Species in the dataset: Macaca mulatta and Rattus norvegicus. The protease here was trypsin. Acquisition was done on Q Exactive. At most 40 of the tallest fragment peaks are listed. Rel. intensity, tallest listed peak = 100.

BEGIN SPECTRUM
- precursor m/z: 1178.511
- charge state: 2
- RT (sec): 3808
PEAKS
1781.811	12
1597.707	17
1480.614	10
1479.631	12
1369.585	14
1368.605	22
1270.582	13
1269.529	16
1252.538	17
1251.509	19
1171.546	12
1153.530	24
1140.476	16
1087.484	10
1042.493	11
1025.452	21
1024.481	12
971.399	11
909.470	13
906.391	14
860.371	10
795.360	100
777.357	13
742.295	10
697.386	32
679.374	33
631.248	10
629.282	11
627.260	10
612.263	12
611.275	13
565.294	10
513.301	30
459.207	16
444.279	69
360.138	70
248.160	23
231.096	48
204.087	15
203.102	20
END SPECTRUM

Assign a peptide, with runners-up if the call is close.
TEEVGENTQVEDTEPSS[Phospho]PVTK
Assignment confidence: very high
Competing matches: none found

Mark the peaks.
203.102	a2
231.096	b2
248.160	y2
360.138	b3
444.279	y4
459.207	b4
513.301	y5-H3PO4
611.275	y5
627.260	b6-H2O
697.386	y7-H3PO4
742.295	b7-NH3
777.357	y7-H2O
795.360	y7
906.391	y8-H2O
971.399	b9-NH3
1025.452	y9
1042.493	y10-H3PO4
1087.484	b10
1140.476	y10
1171.546	y11-H3PO4
1251.509	y11-H2O
1269.529	y11
1479.631	y13-NH3
1597.707	y14

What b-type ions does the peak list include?
b2, b3, b4 and b10.

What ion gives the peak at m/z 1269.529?
m/z 1269.529, ion y11, the last 11 residues (EDTEPSSPVTK), charge 1+.

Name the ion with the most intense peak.
The annotation at m/z 795.360 is y7, which stands for the last 7 residues (PSSPVTK), charge 1+.